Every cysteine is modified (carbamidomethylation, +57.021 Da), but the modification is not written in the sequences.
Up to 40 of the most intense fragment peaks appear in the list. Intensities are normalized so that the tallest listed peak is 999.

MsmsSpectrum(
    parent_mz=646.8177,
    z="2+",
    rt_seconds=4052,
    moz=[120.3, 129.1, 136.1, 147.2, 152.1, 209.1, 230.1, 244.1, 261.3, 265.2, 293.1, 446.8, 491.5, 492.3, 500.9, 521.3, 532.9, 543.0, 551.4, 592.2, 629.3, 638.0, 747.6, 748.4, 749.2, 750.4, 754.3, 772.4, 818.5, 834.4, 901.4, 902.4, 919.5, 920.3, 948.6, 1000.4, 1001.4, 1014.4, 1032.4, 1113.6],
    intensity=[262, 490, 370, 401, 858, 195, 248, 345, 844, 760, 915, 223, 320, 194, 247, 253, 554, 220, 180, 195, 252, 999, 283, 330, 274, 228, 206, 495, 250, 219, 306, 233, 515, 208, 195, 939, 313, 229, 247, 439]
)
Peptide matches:
1. [Acetyl]-HLSYNDFINK (60%)
2. anything else (40%)
Neutral mass: 1291.621 Da
Fragment ions: 638.0 = precursor-H2O^2, 1000.4 = y8, 293.1 = b2, 152.1 = a1, 261.3 = y2, 265.2 = a2, 919.5 = b7, 772.4 = b6, 129.1 = y1-H2O, 1113.6 = y9, 147.2 = y1, 136.1 = immonium Y, 244.1 = y2-NH3, 1001.4 = y8 iso1, 901.4 = b7-H2O, 120.3 = immonium F, 521.3 = y4, 1032.4 = b8, 500.9 = y8^2, 1014.4 = b8-H2O, 750.4 = y6, 920.3 = b7 iso1, 754.3 = b6-H2O

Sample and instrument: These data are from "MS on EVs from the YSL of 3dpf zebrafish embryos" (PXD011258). Organism(s): Danio rerio. The sample: material: extracellular vesicles. Digestion: trypsin. MS/MS on LTQ Orbitrap, fragmentation by HCD. MS2 resolution: low (0.5 m/z tolerance).